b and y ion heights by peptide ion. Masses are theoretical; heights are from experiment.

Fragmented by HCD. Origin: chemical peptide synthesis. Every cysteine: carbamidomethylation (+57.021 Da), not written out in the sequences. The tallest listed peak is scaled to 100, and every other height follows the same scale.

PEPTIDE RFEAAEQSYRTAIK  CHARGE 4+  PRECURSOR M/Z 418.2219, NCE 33
147.113 61 y1
251.154 2 y6³⁺
260.197 13 y2
288.150 2 b5²⁺
294.695 3 y5²⁺
304.177 47 b2
331.234 3 y3
376.227 5 y6²⁺
419.743 21 y7²⁺
432.282 4 y4
433.219 100 b3
483.772 16 y8²⁺
504.257 89 b4
505.260 28 y13³⁺
548.293 27 y9²⁺
575.294 41 b5
583.812 14 y10²⁺
588.383 4 y5
704.336 8 b6
751.446 5 y6
838.478 22 y7
966.537 6 y8

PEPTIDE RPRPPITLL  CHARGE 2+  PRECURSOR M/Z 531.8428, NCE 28
132.102 18 y1
245.186 27 y2
254.161 31 b2
346.234 4 y3
359.230 23 b6²⁺
409.753 45 b7²⁺
410.262 52 b3
466.295 100 b8²⁺
653.423 78 y6
717.452 3 b6
809.524 22 y7
906.577 96 y8

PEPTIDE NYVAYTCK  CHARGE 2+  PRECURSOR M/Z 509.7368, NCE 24
147.113 1 y1
278.114 44 b2
307.143 6 y2
371.184 2 y6²⁺
377.182 31 b3
408.191 10 y3
448.219 3 b4
452.715 3 y7²⁺
571.254 19 y4
642.292 83 y5
741.360 100 y6
904.423 3 y7

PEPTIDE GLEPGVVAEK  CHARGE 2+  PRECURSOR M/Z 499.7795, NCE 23
147.113 1 y1
171.113 36 b2
276.155 1 y2
300.155 16 b3
347.193 6 y3
350.205 25 y7²⁺
414.727 4 y8²⁺
446.261 11 y4
553.298 3 b6
602.351 5 y6
699.404 100 y7
828.446 15 y8

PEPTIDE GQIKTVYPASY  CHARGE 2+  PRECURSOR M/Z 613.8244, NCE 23
182.081 31 y1
186.087 22 b2
269.113 81 y2
299.171 8 b3
340.150 2 y3
395.727 3 b7²⁺
427.266 2 b4
437.203 82 y4
444.253 19 b8²⁺
479.771 16 b9²⁺
523.287 17 b10²⁺
528.314 2 b5
585.314 1 y10²⁺
600.266 19 y5
627.382 19 b6
790.446 100 b7
800.383 2 y7
887.499 2 b8
928.477 12 y8
958.536 69 b9
1041.562 11 y9
1045.568 19 b10

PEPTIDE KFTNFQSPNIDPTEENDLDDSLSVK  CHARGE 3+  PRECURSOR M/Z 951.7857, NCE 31
147.113 38 y1
246.181 22 y2
276.171 10 b2
333.213 55 y3
377.218 7 b3
446.297 17 y4
475.740 5 b8²⁺
491.261 7 b4
533.329 52 y5
589.304 7 b10²⁺
638.330 33 b5
648.356 52 y6
763.383 64 y7
766.388 52 b6
781.365 60 y14²⁺
853.420 100 b7
876.467 64 y8
895.421 3 y16²⁺
991.494 48 y9
1064.516 69 b9
1105.537 62 y10
1177.600 33 b10
1234.580 60 y11
1292.627 95 b11
1363.622 33 y12
1464.670 22 y13
1561.723 67 y14
1676.750 16 y15

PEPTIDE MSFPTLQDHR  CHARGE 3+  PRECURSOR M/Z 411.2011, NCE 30
175.119 43 y1
219.080 14 b2
312.178 97 y2
334.677 3 y5²⁺
385.201 12 y6²⁺
427.205 20 y3
433.728 100 y7²⁺
507.262 9 y8²⁺
555.263 51 y4
668.347 48 y5
769.395 62 y6
866.448 52 y7

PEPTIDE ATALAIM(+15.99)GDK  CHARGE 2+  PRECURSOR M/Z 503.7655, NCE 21
147.113 3 y1
173.092 47 b2
244.129 12 b3
262.140 1 y2
319.161 11 y3
325.663 2 y6²⁺
357.213 24 b4
382.205 5 y7²⁺
417.723 30 y8²⁺
428.250 17 b5
466.197 16 y4
468.247 14 y9²⁺
541.334 4 b6
579.281 45 y5
650.318 100 y6
688.370 5 b7
745.391 1 b8
763.402 55 y7
834.439 93 y8
860.418 2 b9
935.487 3 y9

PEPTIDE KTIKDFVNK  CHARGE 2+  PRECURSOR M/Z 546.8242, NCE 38
147.113 61 y1
230.150 25 b2
261.156 100 y2
343.234 14 b3
360.224 14 y3
375.711 7 y6²⁺
471.329 18 b4
473.771 4 b8²⁺
482.777 7 y8²⁺
507.293 39 y4
586.356 11 b5
622.320 54 y5
733.424 29 b6
750.414 64 y6
832.493 21 b7
863.499 50 y7
946.536 18 b8
964.546 57 y8